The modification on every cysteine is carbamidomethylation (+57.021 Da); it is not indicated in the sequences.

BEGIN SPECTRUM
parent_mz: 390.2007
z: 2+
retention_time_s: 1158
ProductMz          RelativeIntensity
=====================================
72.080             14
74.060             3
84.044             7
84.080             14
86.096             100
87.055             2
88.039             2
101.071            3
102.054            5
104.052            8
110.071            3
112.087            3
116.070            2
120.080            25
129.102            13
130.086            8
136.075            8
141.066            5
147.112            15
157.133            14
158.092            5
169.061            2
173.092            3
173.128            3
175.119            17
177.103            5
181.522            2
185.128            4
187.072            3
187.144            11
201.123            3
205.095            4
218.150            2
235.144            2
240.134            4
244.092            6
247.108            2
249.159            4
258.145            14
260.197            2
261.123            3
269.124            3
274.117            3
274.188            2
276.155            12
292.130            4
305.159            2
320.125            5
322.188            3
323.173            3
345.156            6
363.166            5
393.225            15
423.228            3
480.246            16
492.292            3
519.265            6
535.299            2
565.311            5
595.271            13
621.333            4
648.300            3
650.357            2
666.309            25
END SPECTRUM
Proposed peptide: IADGFEK (confidence 0.99)
Modified residues: none; Chemical formula: C35H54N8O12; Error: +0.9 ppm; Bonds covered: 6 of 6; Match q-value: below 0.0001; Taxon: Toxoplasma gondii
Explained peaks: 86.096 = immonium L/I, 666.309 = y6, 120.080 = immonium F, 480.246 = y4, 147.112 = y1, 84.080 = immonium K-NH3, 258.145 = y2-H2O, 157.133 = a2, 595.271 = y5, 129.102 = y1-H2O, 276.155 = y2, 130.086 = y1-NH3, 84.044 = immonium E-H2O, 244.092 = int(ADG), 102.054 = immonium E, 320.125 = int(DGF), 177.103 = int(GF-CO), 185.128 = b2, 205.095 = int(GF), 187.072 = int(AD), 423.228 = y3, 648.300 = y6-H2O, 88.039 = immonium D

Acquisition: Species sampled: Toxoplasma gondii ME49. Sample conditions: strain: ME49; extract: in-gel tryptic digest. The protein sample was treated with trypsin for digestion. The spectra were recorded on Orbitrap Eclipse.